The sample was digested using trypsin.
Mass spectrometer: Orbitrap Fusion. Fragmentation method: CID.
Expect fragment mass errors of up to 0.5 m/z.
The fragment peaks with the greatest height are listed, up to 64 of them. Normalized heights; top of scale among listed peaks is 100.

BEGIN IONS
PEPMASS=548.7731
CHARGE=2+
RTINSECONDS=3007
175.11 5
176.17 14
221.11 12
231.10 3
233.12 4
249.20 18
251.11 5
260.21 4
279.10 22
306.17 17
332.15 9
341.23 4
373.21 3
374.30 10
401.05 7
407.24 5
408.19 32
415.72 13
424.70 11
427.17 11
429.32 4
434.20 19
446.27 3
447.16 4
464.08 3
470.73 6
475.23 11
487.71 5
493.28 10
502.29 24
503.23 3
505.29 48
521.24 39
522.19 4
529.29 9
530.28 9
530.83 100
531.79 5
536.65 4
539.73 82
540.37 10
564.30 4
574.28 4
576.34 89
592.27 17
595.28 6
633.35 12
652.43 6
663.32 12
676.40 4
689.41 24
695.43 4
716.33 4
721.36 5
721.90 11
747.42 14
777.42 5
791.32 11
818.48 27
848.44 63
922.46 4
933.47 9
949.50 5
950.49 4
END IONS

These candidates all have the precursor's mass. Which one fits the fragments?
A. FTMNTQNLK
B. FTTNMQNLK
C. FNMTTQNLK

Answer: B

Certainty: 99%
What each peak is: 539.73 p-H2O^2; 848.44 y7; 502.29 y4; 249.20 b2; 747.42 y6; 633.35 y5; 221.11 a2; 475.23 y8^2; 424.70 y7^2; 374.30 y3; 332.15 b3-H2O; 933.47 b8-NH3; 595.28 b5; 949.50 y8; 260.21 y2; 922.46 a8; 950.49 b8; 695.43 a6; 447.16 b4-NH3; 446.27 b4-H2O; 231.10 b2-H2O; 503.23 y4 13C; 464.08 b4